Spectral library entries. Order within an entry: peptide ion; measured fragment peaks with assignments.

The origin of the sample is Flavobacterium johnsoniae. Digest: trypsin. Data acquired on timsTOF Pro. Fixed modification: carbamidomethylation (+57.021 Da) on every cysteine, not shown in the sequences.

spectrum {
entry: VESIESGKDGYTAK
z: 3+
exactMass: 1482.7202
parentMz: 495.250
246.0534  0.06
252.1565  0.05
280.1266  0.07
312.1471  0.10
320.2026  0.06
345.0878  0.06
360.1598  0.08
370.1695  0.05
437.2111  0.07
442.2283  0.05
459.6866  0.05
510.2177  0.07
518.2825  0.32
529.2538  0.05
539.2827  0.25 (y5)
582.2437  0.05
584.8027  0.06 (y11^2+)
619.2399  0.06
619.8060  0.12 (y12-NH3^2+)
625.2899  0.05 (b12-NH3^2+)
654.3090  0.09 (y6)
656.3141  0.05
666.3104  0.06
678.3162  0.14
692.8344  0.18 (y13^2+)
717.3285  0.06
765.3436  0.70
775.3395  0.07
781.3591  0.05
790.4496  0.05
839.4250  0.14 (y8)
840.4272  0.19
862.3594  0.36
879.3853  1.00
926.4606  0.60 (y9)
1037.4980  0.05 (y10-H2O)
1055.4972  0.12 (y10)
1056.5071  0.13 (y10 13C)
1255.6199  0.56 (y12)
1385.6487  0.20
}
Reliability: 99%